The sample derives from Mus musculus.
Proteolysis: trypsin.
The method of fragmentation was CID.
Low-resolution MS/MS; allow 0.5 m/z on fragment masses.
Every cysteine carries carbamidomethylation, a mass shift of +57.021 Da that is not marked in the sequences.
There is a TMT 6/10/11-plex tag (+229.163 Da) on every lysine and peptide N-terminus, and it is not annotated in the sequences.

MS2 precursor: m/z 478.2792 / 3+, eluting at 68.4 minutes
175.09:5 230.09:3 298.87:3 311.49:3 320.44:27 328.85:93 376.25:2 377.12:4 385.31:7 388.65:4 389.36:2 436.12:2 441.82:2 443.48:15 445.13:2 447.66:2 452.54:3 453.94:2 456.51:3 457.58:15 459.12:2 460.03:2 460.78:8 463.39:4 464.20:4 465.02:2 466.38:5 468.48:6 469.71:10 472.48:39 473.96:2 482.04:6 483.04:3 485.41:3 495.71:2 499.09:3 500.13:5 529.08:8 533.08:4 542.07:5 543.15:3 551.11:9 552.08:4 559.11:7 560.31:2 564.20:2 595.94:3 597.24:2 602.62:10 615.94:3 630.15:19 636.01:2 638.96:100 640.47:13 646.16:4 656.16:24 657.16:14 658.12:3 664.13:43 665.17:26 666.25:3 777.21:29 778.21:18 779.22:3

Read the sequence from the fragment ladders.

The precursor has m/z 478.2792 and charge 3+, which gives a neutral mass of 1431.816 Da.

y series | from C-terminus | start H2O + H+ (19.018):
y1 175.09: +156.07 = R
y3 445.13: +270.04 = maybe N + R; order not shown
y? 559.11: +113.98 = a gap consistent with N, or G + G
y? 656.16: +97.05 = P
Remaining mass between the last y ion and MH+: 776.66 = a gap (residues unknown)

We read the b series from the N-terminus, starting from a proton (1.007):
b1 377.12: +376.11 = F with the terminal +229.16
b2 464.20: +87.08 = S
b3 551.11: +86.91 = S
b4 664.13: +113.02 = L/I
b5 777.21: +113.08 = L/I

Combined: FSSLLP[113.98][270.04]R. These steps give only the mass of each gap. L stands for leucine or isoleucine, which have the same mass.

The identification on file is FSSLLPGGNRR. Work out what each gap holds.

GG accounts for the 113.98 gap (calc. 114.043).
NR accounts for the 270.04 gap (calc. 270.144).
The whole peptide comes to 1431.815 Da, against 1431.816 measured.

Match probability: 99%
Explained peaks:
328.85	y6++
664.13	b4
472.48	p-H2O+++
777.21	b5
656.16	y6
630.15	b10++
778.21	b5 13C
457.58	b7-H2O++ or b7-NH3++
551.11	b3
529.08	y10++
559.11	y5
175.09	y1
377.12	b1
552.08	b3 13C
464.20	b2
533.08	b3-H2O
436.12	a2
560.31	y5 13C
445.13	y3